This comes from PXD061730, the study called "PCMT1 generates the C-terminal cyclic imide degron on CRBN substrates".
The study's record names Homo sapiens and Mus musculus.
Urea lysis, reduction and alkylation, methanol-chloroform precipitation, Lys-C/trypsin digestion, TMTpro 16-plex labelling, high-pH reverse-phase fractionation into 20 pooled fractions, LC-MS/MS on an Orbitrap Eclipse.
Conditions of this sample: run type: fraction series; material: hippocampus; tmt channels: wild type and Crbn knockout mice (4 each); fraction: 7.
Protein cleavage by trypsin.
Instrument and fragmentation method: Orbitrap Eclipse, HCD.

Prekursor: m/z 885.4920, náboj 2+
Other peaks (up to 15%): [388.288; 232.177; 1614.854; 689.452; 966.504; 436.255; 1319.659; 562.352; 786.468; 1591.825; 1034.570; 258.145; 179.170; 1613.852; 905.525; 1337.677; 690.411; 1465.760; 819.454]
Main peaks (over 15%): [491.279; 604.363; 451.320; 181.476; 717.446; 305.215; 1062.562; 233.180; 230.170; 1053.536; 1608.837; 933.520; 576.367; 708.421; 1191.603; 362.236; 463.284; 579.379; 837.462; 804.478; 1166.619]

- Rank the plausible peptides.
  [TMTpro]-GEILSEEEQK[TMTpro]
How sure: 0.99
Competing matches: none in contention

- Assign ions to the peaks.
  [(451.320, "y1 +K[TMTpro]"), (579.379, "y2 +Q"), (708.421, "y3 +E"), (837.462, "y4 +E"), (966.504, "y5 +E"), (1053.536, "y6 +S"), (1166.619, "y7 +L"), (362.236, "b1 +[TMTpro]-G"), (491.279, "b2 +E"), (604.363, "b3 +I"), (717.446, "b4 +L"), (804.478, "b5 +S"), (933.520, "b6 +E"), (1062.562, "b7 +E"), (1191.603, "b8 +E"), (1319.659, "b9 +Q"), (562.352, "y2-NH3"), (690.411, "y3-H2O"), (819.454, "y4-H2O"), (786.468, "b5-H2O"), (463.284, "a2"), (576.367, "a3"), (689.452, "a4"), (905.525, "a6"), (1034.570, "a7"), (305.215, "tag ion")]

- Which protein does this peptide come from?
  Choline/ethanolamine kinase (Chkb, O55229, Mus musculus), residues 323 to 332.

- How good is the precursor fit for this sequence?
  That is an error of -0.5 ppm, since the calculated m/z is 885.4925.

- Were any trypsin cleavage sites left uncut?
  There are none.